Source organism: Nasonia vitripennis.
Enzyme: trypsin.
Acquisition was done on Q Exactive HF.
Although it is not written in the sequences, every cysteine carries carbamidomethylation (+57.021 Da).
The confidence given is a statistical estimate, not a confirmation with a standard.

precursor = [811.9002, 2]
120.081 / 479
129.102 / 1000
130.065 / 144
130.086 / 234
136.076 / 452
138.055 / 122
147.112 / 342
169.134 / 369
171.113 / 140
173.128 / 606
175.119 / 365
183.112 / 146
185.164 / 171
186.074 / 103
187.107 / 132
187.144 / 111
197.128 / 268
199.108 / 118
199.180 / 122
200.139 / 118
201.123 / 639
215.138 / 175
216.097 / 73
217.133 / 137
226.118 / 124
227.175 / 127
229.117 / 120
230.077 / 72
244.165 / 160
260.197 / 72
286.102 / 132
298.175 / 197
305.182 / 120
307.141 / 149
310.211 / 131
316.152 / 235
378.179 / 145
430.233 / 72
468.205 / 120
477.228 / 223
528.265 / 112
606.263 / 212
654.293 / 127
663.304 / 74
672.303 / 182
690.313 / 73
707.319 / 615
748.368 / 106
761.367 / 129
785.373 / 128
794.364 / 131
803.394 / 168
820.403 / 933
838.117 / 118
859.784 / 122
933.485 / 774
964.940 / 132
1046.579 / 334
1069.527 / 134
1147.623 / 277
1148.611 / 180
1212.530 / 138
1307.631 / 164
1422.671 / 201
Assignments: y1 = 147.11; y3 = 305.18; y5 = 477.23; y6 = 606.26; y7 = 707.32; y8 = 820.40; y9 = 933.49; y10 = 1046.58; y11 = 1147.62; y12 = 1307.63; y13 = 1422.67; b2 = 201.12; b3 = 316.15; b6 = 690.31; b7 = 803.39; y1-H2O = 129.10; y1-NH3 = 130.09; y2-H2O = 200.14; b2-H2O = 183.11; b6-H2O = 672.30; b7-H2O = 785.37; a2 = 173.13; int(TL-CO) = 187.14; int(TL-H2O) = 197.13; int(LI-CO) = 199.18; int(TL) = 215.14; int(LI) = 227.18; int(LD) = 229.12
ID: SLDCTLILTEGDSAK
Match confidence: very high
Molecular formula: C67H115N17O27S
Calculated mass: 1621.7869 Da
Precursor mass error: -0.7 ppm
Explained intensity: 60%
Bonds covered: 11 of 14
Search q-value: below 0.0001
Precursor neutral mass: 1621.786 Da